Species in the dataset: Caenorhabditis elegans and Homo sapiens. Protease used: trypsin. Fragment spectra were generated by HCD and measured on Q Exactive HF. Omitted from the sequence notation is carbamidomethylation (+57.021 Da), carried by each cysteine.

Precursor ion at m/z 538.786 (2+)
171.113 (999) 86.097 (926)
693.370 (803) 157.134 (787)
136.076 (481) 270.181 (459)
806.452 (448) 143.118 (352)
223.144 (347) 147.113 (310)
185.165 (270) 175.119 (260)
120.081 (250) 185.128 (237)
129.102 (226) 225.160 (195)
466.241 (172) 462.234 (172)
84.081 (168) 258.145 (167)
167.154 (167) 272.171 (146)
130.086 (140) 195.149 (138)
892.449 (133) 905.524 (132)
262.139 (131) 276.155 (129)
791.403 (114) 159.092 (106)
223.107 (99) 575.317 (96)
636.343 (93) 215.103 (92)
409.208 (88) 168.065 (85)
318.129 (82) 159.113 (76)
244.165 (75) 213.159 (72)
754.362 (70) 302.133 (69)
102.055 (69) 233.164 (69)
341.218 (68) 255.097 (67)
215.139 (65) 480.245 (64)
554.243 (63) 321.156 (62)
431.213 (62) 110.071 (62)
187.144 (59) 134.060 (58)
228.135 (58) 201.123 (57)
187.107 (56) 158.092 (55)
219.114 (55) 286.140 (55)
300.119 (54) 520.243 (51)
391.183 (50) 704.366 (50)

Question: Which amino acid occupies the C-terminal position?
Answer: It is lysine (K).

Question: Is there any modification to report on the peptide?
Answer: No, there is none to report.

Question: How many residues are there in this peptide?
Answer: 9 residues in total.

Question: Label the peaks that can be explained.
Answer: [(147.113, "y1 +K"), (276.155, "y2 +E"), (462.234, "y3 +W"), (575.317, "y4 +I"), (704.366, "y5 +E"), (791.403, "y6 +S"), (892.449, "y7 +T"), (185.128, "b2 +AL"), (129.102, "y1-H2O"), (130.086, "y1-NH3"), (258.145, "y2-H2O"), (157.134, "a2"), (300.119, "int. TSE-H2O"), (318.129, "int. TSE"), (431.213, "int. LTSE"), (84.081, "immonium K-NH3"), (86.097, "immonium L/I"), (102.055, "immonium E"), (159.092, "immonium W")]

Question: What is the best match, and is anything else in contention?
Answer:
1. ALTSEIWEK: 99%
Another precursor seems to contribute: VAVIGVAGAYR (2+), giving b2 171.113, y1 175.119, b3 270.181, y4 466.241, y6 636.343, y7 693.370, y8 806.452, y9 905.524